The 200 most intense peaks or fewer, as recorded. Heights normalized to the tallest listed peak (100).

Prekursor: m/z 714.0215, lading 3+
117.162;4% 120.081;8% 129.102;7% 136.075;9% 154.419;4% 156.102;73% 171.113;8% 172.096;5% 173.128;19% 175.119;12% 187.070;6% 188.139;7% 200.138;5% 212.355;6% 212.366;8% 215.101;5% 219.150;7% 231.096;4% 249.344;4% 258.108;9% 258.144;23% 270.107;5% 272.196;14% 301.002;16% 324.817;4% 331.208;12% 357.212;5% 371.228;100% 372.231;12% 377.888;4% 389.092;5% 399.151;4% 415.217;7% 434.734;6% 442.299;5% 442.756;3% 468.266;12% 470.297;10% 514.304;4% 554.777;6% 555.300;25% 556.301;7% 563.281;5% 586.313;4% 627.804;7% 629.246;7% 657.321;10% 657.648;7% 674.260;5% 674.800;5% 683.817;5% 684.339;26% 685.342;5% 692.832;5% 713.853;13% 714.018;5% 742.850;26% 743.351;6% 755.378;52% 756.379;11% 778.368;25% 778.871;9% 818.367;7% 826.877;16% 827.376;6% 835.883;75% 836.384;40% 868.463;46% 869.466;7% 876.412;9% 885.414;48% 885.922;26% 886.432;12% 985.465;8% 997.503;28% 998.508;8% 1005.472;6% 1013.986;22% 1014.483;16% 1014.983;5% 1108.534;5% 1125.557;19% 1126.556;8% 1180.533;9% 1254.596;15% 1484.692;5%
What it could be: {"LGK[+72.0211]VDATEEQELAESHGVR": 0.90}
Modifications: lactylation on K3 | Elemental formula: C89H146N26O35 | Calculated mass: 2139.0444 Da | Mass error: -0.8 ppm | Bond coverage: 16 of 18
Peak annotations:
ion	m/z
b(3)	371.228
y(15)++	835.883
y(7)	755.378
y(16)++	885.414
y(8)	868.463
y(15)++ 13C	836.384
y(9)	997.503
y(16)++ 13C	885.922
y(6)	684.339
y(13)++	742.850
y(14)++	778.368
y(5)	555.300
int(GK[+72.0211])	258.144
y(18)++	1013.986
y(10)	1125.557
y(18)++ 13C	1014.483
y(15)-H2O++	826.877
y(11)	1254.596
y(1)	175.119
y(3)	331.208
b(3) 13C	372.231
y(4)	468.266
y(7) 13C	756.379
y(17)+++	657.321
b(4)	470.297
int(EQ)	258.108
y(16)-H2O++	876.412
y(14)++ 13C	778.871
y(10) 13C	1126.556
y(17)++	985.465
b(2)	171.113
y(9) 13C	998.508
y(5) 13C	556.301
int(K[+72.0211]VD)	415.217
y(8) 13C	869.466
y(11)++	627.804
y(15)-H2O++ 13C	827.376
int(DA)	187.070
y(13)++ 13C	743.351
y(10)-NH3++	554.777
y(8)++	434.734
y(18)-NH3++	1005.472
precursor+++	714.018
y(10)++	563.281
y(6) 13C	685.342
y(12)-NH3++	683.817
a(4)	442.299
int(GK[+72.0211]V)	357.212
y(10)-NH3	1108.534
y(13)	1484.692
int(VD)	215.101
y(18)++ 13C2	1014.983
int(TE)	231.096

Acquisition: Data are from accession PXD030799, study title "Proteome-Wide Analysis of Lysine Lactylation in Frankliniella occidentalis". Organism(s): Frankliniella sp. BIOUG14947-G11. Survey of lysine lactylation across the proteome of the western flower thrips, a vector of plant viruses. Whole thrips proteins were digested and lactylated peptides were enriched with an anti-lactyllysine antibody; there are no experimental groups. Experimental condition: material: whole insect; extract: anti-lactyllysine immunoaffinity enrichment. The digesting enzyme was trypsin. Run on Q Exactive HF, fragmented with HCD.